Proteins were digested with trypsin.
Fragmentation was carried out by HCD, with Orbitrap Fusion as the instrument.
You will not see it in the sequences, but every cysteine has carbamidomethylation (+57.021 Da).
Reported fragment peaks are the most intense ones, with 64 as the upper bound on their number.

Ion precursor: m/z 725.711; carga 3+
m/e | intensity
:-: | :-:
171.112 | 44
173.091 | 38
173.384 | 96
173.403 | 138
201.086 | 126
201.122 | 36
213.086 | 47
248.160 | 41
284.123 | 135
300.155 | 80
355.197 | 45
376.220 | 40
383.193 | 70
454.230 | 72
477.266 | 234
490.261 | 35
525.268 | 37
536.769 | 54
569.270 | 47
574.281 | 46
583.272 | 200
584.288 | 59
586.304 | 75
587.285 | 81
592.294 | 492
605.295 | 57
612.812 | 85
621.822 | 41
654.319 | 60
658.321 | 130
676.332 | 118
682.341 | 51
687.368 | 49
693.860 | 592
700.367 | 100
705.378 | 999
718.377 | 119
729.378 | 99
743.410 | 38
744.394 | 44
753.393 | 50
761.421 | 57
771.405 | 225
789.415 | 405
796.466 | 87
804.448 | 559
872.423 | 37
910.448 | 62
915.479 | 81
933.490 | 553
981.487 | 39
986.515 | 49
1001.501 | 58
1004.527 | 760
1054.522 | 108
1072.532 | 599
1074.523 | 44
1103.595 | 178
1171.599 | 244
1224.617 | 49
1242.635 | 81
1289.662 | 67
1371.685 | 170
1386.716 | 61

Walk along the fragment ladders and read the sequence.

With m/z 725.711 and charge 3+, the precursor has a neutral mass of 2174.111 Da.

Take water plus a proton (19.018) as the start and read the y series from the C-terminus:
y2 248.160: +229.142 = tentatively K + T, order unknown
y3 376.220: +128.060 = Q
y4 477.266: +101.046 = T
y5 592.294: +115.028 = D
y6 705.378: +113.084 = L/I
y7 804.448: +99.070 = V
y8 933.490: +129.042 = E
y9 1004.527: +71.037 = A
y10 1103.595: +99.068 = V
y 1289.662: +186.067 = tentatively W, or A + D, or E + G, order unknown
y 1386.716: +97.054 = P
Gap between the last y ion and the whole peptide (MH+): 788.40 = an open gap

b fragments, read from the N-terminus, starting with one proton (1.007):
b2 201.122: +200.115 = tentatively L/I + S, or T + V, order unknown
b4 355.197: +154.075 = tentatively G + P, order unknown
b6 605.295: +250.098 = tentatively S + Y, order unknown
b7 718.377: +113.082 = L/I
b8 789.415: +71.038 = A
b10 1001.501: +212.086 = tentatively D + P, order unknown
b11 1072.532: +71.031 = A
b12 1171.599: +99.067 = V
b13 1242.635: +71.036 = A
b14 1371.685: +129.050 = E

Between the cleavages of b 1001.501 and y 1289.662, by the precursor mass: 115.04 = perhaps D

Result: [200.115 Da][154.075 Da][250.098 Da]LAP[115.04 Da]AVAEVLDTQ[229.142 Da], incomplete where a mass is shown. Leu and Ile weigh the same, so both are written L.

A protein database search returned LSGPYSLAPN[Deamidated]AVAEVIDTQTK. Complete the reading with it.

The gap of 200.115 is LS, calculated 200.116.
The gap of 154.075 is GP, calculated 154.074.
The gap of 250.098 is YS, calculated 250.095.
The gap of 115.04 is N[Deamidated], calculated 115.027.
The gap of 229.142 is TK, calculated 229.143.
Calculated mass 2174.111 Da; observed 2174.111 Da.

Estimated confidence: 98%
Peak annotations: 171.112 internal AV; 173.091 internal AE-CO; 201.086 internal AE; 201.122 b_2; 213.086 internal PN[Deamidated]; 248.160 y_2; 284.123 internal APN[Deamidated]; 300.155 internal VAE; 355.197 b_4; 376.220 y_3; 383.193 internal PN[Deamidated]AV; 454.230 internal PN[Deamidated]AVA; 477.266 y_4; 574.281 y_5-H2O; 583.272 internal PN[Deamidated]AVAE; 587.285 b_6-H2O; 592.294 y_5; 605.295 b_6; 687.368 y_6-H2O; 693.860 y_13 2+; 700.367 b_7-H2O; 705.378 y_6; 718.377 b_7; 729.378 y_14 2+; 761.421 a_8; 771.405 b_8-H2O; 789.415 b_8; 804.448 y_7; 915.479 y_8-H2O; 933.490 y_8; 986.515 y_9-H2O; 1001.501 b_10; 1004.527 y_9; 1054.522 b_11-H2O; 1072.532 b_11; 1103.595 y_10; 1171.599 b_12; 1224.617 b_13-H2O; 1242.635 b_13; 1289.662 y_12; 1371.685 b_14; 1386.716 y_13